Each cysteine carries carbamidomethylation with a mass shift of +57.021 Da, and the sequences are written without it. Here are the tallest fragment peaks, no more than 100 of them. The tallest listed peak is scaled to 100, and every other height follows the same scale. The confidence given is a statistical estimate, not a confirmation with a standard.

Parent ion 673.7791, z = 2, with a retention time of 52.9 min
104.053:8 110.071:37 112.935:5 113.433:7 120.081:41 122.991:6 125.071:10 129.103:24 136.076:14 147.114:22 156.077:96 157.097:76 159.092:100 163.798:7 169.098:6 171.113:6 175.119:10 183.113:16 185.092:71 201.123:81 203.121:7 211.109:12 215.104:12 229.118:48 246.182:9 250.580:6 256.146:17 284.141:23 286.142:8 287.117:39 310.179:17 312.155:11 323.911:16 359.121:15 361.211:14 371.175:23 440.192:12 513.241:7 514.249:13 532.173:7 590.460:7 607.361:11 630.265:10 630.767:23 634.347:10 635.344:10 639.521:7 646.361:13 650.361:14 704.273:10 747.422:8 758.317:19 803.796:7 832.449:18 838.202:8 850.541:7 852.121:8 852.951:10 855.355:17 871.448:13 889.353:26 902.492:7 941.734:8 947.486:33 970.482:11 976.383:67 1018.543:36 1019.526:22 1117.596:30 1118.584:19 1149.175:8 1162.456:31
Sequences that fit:
* SPWSMDENLMH (confidence 99%)
Explained intensity: 47% | Backbone bonds with an ion: 9 of 10 | Taxon: Mus musculus | Measured neutral mass: 1345.544 Da | Residues the ladder does not order: N8-L9
Peak assignments: 104.053 [imm(M)], 110.071 [imm(H)], 156.077 [y1], 157.097 [a2], 159.092 [imm(W)], 185.092 [b2], 256.146 [internal-PW-CO], 284.141 [internal-PW], 287.117 [y2], 359.121 [internal-DEN], 371.175 [b3], 440.192 [b4-H2O], 514.249 [y4], 630.265 [y10++], 704.273 [b6], 758.317 [y6], 889.353 [y7], 976.383 [y8], 1162.456 [y9]

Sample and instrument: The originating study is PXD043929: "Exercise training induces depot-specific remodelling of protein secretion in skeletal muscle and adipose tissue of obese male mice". This sample is of Mus musculus origin. Conditions of this sample: material: visceral (epididymal) adipose tissue explant secretome; treatment: exercise training; health: obese; medium: EX-CELL 325 PF CHO serum-free medium. Digestion: trypsin.